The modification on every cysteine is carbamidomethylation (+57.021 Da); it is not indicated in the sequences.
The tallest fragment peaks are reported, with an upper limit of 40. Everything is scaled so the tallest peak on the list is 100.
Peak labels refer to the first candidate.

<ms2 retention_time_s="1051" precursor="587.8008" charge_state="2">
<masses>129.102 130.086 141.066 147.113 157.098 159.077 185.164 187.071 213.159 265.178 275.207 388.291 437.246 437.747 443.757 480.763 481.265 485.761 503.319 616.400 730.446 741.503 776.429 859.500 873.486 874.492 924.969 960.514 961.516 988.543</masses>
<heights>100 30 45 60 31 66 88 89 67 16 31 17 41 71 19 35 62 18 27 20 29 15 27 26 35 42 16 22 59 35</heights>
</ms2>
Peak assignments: y1 at 147.113; y2 at 275.207; y3 at 388.291; y4 at 503.319; y5 at 616.400; y6 at 730.446; y7 at 859.500; y8 at 988.543; b2 at 187.071; y1-H2O at 129.102; y1-NH3 at 130.086; y8-H2O(2+) at 485.761; a2 at 159.077
Top candidate: GEEENLDIKK
Chance of being right: 99%
Mods: none; Monoisotopic mass: 1173.5877 Da; Intensity explained: 44%; Cleavages seen: 8 of 9; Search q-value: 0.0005; Observed mass: 1173.587 Da; Stretches of unproven order: G1-E2

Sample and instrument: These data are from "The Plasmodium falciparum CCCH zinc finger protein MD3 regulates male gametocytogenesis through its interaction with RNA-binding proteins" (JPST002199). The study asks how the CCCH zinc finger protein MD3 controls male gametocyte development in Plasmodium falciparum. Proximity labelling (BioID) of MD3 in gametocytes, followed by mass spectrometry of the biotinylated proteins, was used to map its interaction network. Sample details: organism: Plasmodium falciparum. Peptides were generated by digestion with trypsin. Method used for fragmentation: HCD.